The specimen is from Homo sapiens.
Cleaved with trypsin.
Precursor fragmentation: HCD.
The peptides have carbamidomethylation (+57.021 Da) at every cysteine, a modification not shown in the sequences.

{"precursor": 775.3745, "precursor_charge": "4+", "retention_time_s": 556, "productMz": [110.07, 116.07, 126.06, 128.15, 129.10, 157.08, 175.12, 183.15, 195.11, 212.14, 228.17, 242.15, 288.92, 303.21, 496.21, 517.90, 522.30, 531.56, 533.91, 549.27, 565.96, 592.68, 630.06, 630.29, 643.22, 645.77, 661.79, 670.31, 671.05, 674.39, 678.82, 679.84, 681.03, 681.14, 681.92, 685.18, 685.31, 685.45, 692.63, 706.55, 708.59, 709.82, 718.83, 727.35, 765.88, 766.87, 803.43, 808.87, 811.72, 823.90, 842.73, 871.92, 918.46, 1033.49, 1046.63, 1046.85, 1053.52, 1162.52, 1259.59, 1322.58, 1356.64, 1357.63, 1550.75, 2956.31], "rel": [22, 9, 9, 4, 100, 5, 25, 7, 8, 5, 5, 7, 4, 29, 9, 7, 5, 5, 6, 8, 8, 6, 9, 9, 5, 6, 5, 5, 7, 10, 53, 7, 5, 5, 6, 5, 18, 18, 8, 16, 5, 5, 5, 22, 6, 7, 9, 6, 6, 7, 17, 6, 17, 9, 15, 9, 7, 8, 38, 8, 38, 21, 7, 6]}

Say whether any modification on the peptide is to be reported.
The answer is no.

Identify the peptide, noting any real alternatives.
KVIQWCTHHKDDPPPPEDDENKEKR
Probability correct: 99%

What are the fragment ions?
110.07 is immonium H; 175.12 is y1; 195.11 is int(PP); 228.17 is b2; 242.15 is int(IQ); 303.21 is y2; 496.21 is int(HKDD); 549.27 is b13+++; 630.29 is y10++; 670.31 is y11-NH3++; 674.39 is y5; 678.82 is y11++; 718.83 is y12-NH3++; 727.35 is y12++; 765.88 is b12-H2O++; 766.87 is y13-H2O++; 803.43 is y6; 871.92 is b14++; 918.46 is y7; 1033.49 is y8; 1053.52 is b8; 1162.52 is y9; 1259.59 is y10; 1356.64 is y11; 1550.75 is y13